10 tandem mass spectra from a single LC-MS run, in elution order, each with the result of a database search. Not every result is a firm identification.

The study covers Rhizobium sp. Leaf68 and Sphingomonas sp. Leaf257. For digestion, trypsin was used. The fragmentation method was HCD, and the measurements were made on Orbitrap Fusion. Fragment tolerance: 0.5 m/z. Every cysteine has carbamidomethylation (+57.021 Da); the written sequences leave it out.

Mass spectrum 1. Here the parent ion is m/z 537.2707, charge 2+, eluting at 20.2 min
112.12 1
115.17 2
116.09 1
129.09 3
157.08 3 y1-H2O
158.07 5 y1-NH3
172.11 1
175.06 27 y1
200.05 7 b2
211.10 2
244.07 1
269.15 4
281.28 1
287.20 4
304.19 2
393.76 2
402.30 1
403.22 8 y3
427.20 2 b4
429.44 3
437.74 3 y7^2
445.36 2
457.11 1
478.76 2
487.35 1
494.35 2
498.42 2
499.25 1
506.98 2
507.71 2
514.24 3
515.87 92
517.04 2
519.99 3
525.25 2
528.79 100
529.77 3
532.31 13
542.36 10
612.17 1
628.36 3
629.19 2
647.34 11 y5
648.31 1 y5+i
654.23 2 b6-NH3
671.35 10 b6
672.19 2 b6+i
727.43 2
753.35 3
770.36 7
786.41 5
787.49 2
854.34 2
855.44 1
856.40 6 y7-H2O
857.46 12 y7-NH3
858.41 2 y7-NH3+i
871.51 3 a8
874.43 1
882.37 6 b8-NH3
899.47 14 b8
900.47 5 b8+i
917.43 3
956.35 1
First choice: QAAREDDLR
Confidence in the match: 80%
Lower-ranked matches: QAARDEDLR (prob. 10%)
These differ by one swap of neighbours.

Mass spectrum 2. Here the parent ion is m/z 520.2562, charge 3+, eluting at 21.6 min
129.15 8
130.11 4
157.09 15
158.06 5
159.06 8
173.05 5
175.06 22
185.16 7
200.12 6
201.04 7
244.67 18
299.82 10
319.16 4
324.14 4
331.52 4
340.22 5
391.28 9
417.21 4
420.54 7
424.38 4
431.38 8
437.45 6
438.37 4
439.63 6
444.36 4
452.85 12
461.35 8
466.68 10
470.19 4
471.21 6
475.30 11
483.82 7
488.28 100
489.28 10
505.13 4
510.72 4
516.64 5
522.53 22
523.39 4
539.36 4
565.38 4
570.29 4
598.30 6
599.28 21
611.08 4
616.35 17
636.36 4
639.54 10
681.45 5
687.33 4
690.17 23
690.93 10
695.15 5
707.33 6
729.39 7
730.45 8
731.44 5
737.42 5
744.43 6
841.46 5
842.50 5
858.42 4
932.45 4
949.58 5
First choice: no peptide assigned

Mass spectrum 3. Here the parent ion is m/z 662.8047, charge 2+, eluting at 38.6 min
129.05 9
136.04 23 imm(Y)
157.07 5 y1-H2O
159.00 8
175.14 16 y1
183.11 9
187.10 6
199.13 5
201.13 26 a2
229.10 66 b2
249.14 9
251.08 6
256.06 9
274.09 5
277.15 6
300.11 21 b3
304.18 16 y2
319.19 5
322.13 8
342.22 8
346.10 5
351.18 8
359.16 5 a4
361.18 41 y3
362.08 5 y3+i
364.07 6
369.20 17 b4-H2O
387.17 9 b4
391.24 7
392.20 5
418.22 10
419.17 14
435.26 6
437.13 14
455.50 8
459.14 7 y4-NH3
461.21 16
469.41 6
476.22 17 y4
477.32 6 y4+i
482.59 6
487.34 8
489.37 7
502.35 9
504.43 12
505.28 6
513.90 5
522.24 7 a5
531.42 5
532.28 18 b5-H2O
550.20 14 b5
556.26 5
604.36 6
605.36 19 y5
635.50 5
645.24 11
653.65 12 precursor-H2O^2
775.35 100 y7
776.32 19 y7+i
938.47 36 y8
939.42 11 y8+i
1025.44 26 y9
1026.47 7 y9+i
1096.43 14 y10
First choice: LDASYVAEDGER
Confidence in the match: 50%
Lower-ranked matches: LDASYIGEDGER (prob. 45%)
The fragments do not clearly separate these candidates.

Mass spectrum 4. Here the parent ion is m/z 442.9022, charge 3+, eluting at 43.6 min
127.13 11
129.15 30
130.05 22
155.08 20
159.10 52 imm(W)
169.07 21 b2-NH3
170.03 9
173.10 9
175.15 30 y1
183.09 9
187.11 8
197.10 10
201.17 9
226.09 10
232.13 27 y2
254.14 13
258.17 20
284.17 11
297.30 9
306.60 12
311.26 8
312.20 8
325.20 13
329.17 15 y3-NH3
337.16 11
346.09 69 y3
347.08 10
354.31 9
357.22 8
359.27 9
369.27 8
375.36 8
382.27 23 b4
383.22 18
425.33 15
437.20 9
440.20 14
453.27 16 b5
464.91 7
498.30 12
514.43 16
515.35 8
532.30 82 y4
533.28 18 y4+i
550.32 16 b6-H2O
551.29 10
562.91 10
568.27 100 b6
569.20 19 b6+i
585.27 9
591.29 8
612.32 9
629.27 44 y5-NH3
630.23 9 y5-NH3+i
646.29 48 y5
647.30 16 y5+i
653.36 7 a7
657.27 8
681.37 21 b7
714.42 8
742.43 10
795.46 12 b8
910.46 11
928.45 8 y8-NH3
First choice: KGPVADINWNGR
Confidence in the match: 99%

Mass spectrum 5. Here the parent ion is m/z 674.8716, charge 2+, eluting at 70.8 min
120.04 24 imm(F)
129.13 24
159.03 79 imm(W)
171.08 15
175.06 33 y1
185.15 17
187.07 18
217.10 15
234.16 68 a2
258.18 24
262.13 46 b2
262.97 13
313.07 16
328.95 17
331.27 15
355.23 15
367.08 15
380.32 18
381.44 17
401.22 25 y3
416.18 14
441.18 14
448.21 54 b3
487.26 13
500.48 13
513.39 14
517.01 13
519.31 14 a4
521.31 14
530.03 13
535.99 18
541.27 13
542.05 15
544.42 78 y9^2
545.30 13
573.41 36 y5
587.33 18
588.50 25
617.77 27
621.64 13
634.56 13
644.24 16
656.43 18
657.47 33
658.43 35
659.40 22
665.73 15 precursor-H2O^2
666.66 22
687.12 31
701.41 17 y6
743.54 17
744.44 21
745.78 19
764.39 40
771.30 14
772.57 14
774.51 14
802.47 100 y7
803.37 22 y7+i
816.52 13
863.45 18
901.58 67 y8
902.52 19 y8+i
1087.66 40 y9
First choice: NFWVTKGDLLR
Confidence in the match: 98%

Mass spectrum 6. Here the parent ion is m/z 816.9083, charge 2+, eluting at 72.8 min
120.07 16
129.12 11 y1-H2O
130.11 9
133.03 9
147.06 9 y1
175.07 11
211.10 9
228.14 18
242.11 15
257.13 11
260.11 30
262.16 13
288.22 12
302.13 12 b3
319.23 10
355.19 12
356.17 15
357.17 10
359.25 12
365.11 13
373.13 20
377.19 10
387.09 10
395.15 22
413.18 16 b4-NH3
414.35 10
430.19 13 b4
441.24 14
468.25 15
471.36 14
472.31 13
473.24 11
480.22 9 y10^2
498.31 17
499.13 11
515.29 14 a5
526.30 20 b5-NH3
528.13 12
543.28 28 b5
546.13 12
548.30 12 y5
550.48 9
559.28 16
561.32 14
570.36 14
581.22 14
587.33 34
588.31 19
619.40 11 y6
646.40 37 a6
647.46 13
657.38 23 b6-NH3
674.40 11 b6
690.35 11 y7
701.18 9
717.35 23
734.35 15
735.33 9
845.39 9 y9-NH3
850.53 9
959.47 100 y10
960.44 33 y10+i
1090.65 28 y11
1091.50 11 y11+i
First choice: GLMQLMPATAAEQSGK
Confidence in the match: 99%

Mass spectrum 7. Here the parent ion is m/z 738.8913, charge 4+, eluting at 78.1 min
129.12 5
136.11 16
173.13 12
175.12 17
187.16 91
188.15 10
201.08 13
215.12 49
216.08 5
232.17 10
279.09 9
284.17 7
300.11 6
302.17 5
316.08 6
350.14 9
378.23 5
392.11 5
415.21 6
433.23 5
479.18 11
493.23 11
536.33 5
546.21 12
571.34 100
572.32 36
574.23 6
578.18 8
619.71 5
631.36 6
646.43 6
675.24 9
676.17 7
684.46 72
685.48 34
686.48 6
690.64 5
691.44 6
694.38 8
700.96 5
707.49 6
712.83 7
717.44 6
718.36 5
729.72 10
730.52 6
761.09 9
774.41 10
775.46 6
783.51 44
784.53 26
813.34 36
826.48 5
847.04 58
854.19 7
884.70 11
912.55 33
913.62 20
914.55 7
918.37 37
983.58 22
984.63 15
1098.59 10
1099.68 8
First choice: no peptide assigned

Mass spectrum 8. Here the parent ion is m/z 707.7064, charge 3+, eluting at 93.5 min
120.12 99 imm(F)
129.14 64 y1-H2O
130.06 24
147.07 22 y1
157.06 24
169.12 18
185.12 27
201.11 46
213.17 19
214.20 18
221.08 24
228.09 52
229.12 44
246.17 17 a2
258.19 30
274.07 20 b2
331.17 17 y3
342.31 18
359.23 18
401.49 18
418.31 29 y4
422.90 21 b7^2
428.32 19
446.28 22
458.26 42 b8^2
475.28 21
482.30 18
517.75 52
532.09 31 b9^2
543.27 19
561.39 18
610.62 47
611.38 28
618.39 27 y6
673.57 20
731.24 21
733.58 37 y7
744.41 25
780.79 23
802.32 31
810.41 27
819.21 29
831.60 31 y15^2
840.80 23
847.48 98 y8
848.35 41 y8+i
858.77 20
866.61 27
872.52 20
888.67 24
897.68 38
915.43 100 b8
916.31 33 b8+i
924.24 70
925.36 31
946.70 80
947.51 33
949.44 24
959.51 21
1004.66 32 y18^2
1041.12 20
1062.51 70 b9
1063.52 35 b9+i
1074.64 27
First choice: ICADREVAFIVNDSISLAK
Confidence in the match: 99%

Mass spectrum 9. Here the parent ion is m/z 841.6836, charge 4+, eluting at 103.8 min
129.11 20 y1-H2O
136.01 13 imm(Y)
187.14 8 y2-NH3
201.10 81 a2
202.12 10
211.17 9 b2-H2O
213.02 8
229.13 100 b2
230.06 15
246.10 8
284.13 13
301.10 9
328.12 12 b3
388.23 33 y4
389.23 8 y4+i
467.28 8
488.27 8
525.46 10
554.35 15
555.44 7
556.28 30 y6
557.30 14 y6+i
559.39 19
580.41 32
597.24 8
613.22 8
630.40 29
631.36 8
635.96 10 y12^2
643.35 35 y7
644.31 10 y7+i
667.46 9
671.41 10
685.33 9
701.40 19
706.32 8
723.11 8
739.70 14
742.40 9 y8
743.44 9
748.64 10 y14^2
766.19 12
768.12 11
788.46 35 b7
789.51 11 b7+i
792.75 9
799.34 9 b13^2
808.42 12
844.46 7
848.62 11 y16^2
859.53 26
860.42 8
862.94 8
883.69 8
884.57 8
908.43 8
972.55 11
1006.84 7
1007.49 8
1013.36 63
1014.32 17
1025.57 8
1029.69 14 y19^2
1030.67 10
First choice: DLVPDFTHFYAQYASIKPWLQTVSPAPSGK
Confidence in the match: 99%

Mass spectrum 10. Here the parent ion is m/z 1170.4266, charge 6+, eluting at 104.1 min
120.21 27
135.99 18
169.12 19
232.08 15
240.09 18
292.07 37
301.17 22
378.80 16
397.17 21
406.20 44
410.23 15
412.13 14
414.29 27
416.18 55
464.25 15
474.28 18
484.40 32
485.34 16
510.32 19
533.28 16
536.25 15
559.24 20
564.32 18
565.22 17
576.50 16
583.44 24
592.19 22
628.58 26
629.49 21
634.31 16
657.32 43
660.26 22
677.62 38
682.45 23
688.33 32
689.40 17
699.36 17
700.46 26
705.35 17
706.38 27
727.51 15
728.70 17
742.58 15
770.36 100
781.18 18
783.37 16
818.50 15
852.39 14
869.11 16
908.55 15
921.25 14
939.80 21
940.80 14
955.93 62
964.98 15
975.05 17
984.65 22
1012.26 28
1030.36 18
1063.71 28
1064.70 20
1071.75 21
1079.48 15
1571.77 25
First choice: no reliable match